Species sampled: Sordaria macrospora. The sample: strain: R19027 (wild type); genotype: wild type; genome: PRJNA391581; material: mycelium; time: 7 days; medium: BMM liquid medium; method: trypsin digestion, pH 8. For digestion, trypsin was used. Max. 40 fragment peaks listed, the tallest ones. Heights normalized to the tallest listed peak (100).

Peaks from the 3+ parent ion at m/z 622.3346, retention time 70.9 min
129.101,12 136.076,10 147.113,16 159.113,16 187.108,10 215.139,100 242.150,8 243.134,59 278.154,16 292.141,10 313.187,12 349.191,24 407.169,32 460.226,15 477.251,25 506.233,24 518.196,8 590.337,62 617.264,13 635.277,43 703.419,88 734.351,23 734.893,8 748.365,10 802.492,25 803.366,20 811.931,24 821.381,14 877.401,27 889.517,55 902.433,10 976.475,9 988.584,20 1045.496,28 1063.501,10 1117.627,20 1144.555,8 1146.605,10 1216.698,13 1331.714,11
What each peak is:
215.14: a2
703.42: y6
590.34: y5
243.13: b2
889.52: y8
635.28: PGHDVE internal
407.17: PGHD internal
1045.50: b10-H2O
877.40: b8
477.25: y4
802.49: y7
506.23: PGHDV internal
349.19: y3
811.93: y15²⁺
988.58: y9
1117.63: y10
278.15: y2
147.11: y1
159.11: VS-CO internal
460.23: y4-NH3
1216.70: y11
313.19: LQA internal
129.10: y1-H2O
1331.71: y12
292.14: PGH internal
1063.50: b10
187.11: VS internal
748.37: b7
976.48: b9
1144.56: b11-H2O
242.15: LQ internal
734.89: y13²⁺
Potential peptides:
1. IEPGHDVEVSVLLQAMK | high, 99%
Modified residues: none
Formula: C82H137N21O26S
Monoisotopic mass: 1863.9764 Da
Explained intensity: 88%
Bond coverage: 14 of 16
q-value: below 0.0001
Species: Sordaria macrospora